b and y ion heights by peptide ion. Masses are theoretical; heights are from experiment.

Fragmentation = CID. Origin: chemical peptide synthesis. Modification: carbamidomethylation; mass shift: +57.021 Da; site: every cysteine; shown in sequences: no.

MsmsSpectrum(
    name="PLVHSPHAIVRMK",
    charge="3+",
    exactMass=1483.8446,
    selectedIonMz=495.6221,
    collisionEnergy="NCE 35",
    m_z=[147.113,211.144,217.631,310.213,323.707,359.226,384.711,420.230,427.755,434.254,447.271,476.281,519.797,533.323,534.303,588.327,604.357,631.356,637.861,646.407,669.877,694.403,717.444,768.415,951.556,952.536,1038.588],
    i=[1,18,2,6,4,5,21,24,9,4,10,18,12,9,5,43,4,2,100,14,5,31,15,1,5,2,2],
    label=["y1","b2","y3²⁺","b3","y5²⁺","y6²⁺","b7²⁺","b8²⁺","y7²⁺","y3","b4","y8²⁺","y9²⁺","y4","b5","y10²⁺","b11²⁺","b6","y11²⁺","y5","b12²⁺","y12²⁺","y6","b7","y8","b9","y9"]
)

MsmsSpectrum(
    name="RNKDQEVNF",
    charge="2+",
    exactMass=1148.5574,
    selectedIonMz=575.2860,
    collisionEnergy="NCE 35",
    m_z=[166.086,257.640,271.151,280.129,321.670,379.198,386.191,399.246,435.725,440.214,492.746,497.235,508.240,514.273,636.299,642.332,771.374,870.443,879.421,984.486,993.464],
    i=[3,7,6,30,3,7,8,10,41,2,45,4,4,47,14,12,26,100,1,1,1],
    label=["y1","b4²⁺","b2","y2","b5²⁺","y3","b6²⁺","b3","b7²⁺","y7²⁺","b8²⁺","y8²⁺","y4","b4","y5","b5","b6","b7","y7","b8","y8"]
)

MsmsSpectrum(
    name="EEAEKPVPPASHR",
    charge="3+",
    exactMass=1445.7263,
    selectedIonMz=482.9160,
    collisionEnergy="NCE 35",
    m_z=[284.154,312.178,332.680,399.210,430.741,440.724,470.247,494.788,559.309,567.300,568.285,594.828,664.353,783.388],
    i=[4,2,100,3,1,8,4,4,1,34,9,6,7,6],
    label=["y5²⁺","y2","y6²⁺","y3","y8²⁺","b8²⁺","y4","y9²⁺","y10²⁺","y5","b11²⁺","y11²⁺","y6","b7"]
)

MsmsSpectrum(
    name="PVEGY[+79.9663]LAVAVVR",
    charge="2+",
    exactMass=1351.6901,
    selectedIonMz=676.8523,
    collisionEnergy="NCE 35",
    m_z=[197.128,274.187,307.703,326.171,373.256,383.193,444.293,514.270,543.361,578.792,614.398,626.222,628.326,727.482,739.306,810.343,909.412,970.512,980.449,1027.534,1079.517,1156.576,1178.586,1255.645],
    i=[7,17,2,23,24,6,88,2,42,11,41,27,13,37,17,25,38,19,18,100,16,21,13,6],
    label=["b2","y2","y6²⁺","b3","y3","b4","y4","y9²⁺","y5","y10²⁺","y6","b5","y11²⁺","y7","b6","b7","b8","y8","b9","y9","b10","y10","b11","y11"]
)